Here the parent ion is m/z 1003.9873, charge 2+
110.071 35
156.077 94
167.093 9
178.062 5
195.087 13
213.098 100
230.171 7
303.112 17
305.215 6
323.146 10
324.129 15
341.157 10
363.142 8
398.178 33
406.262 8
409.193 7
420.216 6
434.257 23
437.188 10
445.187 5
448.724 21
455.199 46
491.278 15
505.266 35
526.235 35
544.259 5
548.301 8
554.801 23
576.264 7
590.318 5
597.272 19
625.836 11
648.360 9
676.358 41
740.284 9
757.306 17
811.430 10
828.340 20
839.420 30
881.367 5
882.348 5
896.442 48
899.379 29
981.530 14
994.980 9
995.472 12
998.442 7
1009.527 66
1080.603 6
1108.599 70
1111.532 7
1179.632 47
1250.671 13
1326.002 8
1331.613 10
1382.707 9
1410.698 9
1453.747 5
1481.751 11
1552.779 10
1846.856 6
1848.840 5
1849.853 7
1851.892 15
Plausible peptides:
1. [TMTpro]-EGGQYGLVAAC[Carbamidomethyl]AAGGQGH (99%)
Mods: a TMTpro tag on the N-terminus and carbamidomethylation on C11
Calculated monoisotopic mass: 2005.9601 Da
Mass error: -0.0 ppm
Explained intensity: 83%
Bonds covered: 17 of 17
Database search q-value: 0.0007
Source protein: Trifunctional enzyme subunit beta, mitochondrial (HADHB, P55084)
Residues: 448-465
Taxon: Homo sapiens
Peptide ends: one end was not made by the enzyme
Peak labels: y1 +H 156.08, y2 +G 213.10, y3 +Q 341.16, y4 +G 398.18, y5 +G 455.20, y6 +A 526.24, y7 +A 597.27, y8 +C[Carbamidomethyl] 757.31, y9 +A 828.34, y10 +A 899.38, y11 +V 998.44, y12 +L 1111.53, y14 +YG 1331.61, b1 +[TMTpro]-E 434.26, b2 +G 491.28, b3 +G 548.30, b4 +Q 676.36, b5 +Y 839.42, b6 +G 896.44, b7 +L 1009.53, b8 +V 1108.60, b9 +A 1179.63, b10 +A 1250.67, b11 +C[Carbamidomethyl] 1410.70, b13 +AA 1552.78, b17 1851.89, y2-H2O 195.09, y3-H2O 323.15, y3-NH3 324.13, y8-NH3 740.28, y10-NH3 882.35, y13-NH3++ 576.26, a1 406.26, a4 648.36, a5 811.43, a7 981.53, a8 1080.60, a11 1382.71, precursor-H2O++ 994.98, precursor-NH3++ 995.47, internal AAC[Carbamidomethyl] 303.11, imm(H) 110.07, tag ion 305.22

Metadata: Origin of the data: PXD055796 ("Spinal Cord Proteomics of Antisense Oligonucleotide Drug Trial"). Sample origin: Homo sapiens. Recorded for this sample: run type: fraction series; material: spinal cord tissue; extract: high-pH reversed-phase peptide fraction; fraction: 60. The protease used was trypsin. Peptides were fragmented with HCD and the spectra were recorded on Orbitrap Astral.